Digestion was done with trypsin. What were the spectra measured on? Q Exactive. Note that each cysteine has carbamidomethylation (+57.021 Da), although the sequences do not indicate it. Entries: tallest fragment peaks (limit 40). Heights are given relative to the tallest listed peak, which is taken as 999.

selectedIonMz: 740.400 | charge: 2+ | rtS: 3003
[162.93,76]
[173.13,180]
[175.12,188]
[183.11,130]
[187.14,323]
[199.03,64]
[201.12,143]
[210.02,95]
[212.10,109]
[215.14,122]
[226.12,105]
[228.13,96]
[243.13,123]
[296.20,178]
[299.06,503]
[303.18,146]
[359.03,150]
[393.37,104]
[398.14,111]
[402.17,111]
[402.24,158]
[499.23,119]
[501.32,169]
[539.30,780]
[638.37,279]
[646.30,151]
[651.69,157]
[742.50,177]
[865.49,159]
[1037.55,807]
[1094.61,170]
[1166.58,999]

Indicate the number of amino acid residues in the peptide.
The peptide is 13 residues long.

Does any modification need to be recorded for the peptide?
The answer is no.

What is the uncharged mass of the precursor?
The m/z less the proton mass (1.00728), all multiplied by 2, is 1478.785 Da.

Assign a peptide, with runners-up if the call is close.
- VTLEGDNLVHVQR	99%

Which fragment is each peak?
173.13 is a2, 175.12 is y1, 183.11 is b2-H2O, 187.14 is internal TL-CO, 201.12 is b2, 215.14 is internal TL, 228.13 is internal NL, 243.13 is internal LE, 296.20 is b3-H2O, 303.18 is y2, 402.24 is y3, 539.30 is y4, 638.37 is y5, 865.49 is y7, 1037.55 is y9, 1166.58 is y10

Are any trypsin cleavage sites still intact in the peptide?
Zero missed sites.

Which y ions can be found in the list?
y1, y2, y3, y4, y5, y7, y9 and y10.

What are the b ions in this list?
b2.

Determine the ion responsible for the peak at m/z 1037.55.
m/z 1037.55 is due to y9, that is, the last 9 residues (GDNLVHVQR), charge 1+.